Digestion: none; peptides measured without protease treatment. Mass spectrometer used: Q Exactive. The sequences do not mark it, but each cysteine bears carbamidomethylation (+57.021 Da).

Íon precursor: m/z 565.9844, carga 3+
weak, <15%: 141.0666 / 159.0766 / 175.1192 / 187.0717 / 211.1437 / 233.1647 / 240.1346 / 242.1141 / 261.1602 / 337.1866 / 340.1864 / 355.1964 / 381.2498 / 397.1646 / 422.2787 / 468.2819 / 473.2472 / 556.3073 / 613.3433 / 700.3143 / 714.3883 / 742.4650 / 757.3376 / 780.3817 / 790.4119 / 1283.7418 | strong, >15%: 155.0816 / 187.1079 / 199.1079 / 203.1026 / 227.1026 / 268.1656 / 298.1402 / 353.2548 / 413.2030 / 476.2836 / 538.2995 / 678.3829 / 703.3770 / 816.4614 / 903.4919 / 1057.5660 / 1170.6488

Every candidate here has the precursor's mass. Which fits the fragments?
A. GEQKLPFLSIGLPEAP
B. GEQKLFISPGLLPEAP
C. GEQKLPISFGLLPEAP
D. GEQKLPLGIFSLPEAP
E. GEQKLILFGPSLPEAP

B, namely GEQKLFISPGLLPEAP.

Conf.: 0.99
Annotated peaks: 155.0816 is internal PG | 159.0766 is a2 | 187.0717 is b2 | 187.1079 is y2 | 199.1079 is internal PE-28 | 211.1437 is internal LP | 227.1026 is internal PE | 233.1647 is internal LF-28 | 242.1141 is internal SPG | 261.1602 is internal LF | 268.1656 is internal PGL | 298.1402 is y3-18 | 340.1864 is internal LPE | 355.1964 is internal ISPG | 381.2498 is internal PGLL | 413.2030 is y4 | 538.2995 is b5-18 | 556.3073 is b5 | 678.3829 is y7-18 | 703.3770 is b6 | 816.4614 is b7 | 903.4919 is b8 | 1057.5660 is b10 | 1170.6488 is b11 | 1283.7418 is b12